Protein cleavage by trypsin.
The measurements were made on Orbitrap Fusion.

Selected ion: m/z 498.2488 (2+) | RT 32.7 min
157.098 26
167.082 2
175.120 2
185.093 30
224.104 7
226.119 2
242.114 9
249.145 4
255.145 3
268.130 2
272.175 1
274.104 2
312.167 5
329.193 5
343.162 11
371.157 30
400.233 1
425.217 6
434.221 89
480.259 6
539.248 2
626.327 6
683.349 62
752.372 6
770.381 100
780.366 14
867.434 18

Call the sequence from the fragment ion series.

Precursor record: m/z 498.2488 | charge 2+ | neutral mass 994.483 Da.

y series (read from the C-terminus; start 19.018, water plus a proton):
y1 175.120: +156.102 = R
y2 272.175: +97.055 = P
y3 329.193: +57.018 = G
y4 400.233: +71.040 = A
y6 626.327: +226.094 = possibly E + P (order not shown)
y7 683.349: +57.022 = G
y8 770.381: +87.032 = S
y9 867.434: +97.053 = P
Delta mass, final y ion to intact peptide (MH+): 128.06 = possibly Q, or A + G (order not shown)

That gives <128.06>PSG<226.094>AGPR; these steps do not settle the rest.

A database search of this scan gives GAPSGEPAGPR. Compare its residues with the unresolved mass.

GA accounts for the 128.06 gap (calc. 128.059).
EP accounts for the 226.094 gap (calc. 226.095).
Calculated mass 994.483 Da; observed 994.483 Da.

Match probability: 99%
Explained peaks: {"int(PS-CO)": 157.098, "int(PS-H2O)": 167.082, "y1": 175.120, "int(PS)": 185.093, "int(PSG-H2O)": 224.104, "b3": 226.119, "int(PSG)": 242.114, "y5²⁺": 249.145, "y2-NH3": 255.145, "y2": 272.175, "int(SGE)": 274.104, "y3-NH3": 312.167, "y3": 329.193, "int(PSGE)": 371.157, "y4": 400.233, "y9-H2O²⁺": 425.217, "y9²⁺": 434.221, "y5-NH3": 480.259, "int(PSGEPA)": 539.248, "y6": 626.327, "y7": 683.349, "y8-H2O": 752.372, "y8": 770.381, "y9": 867.434}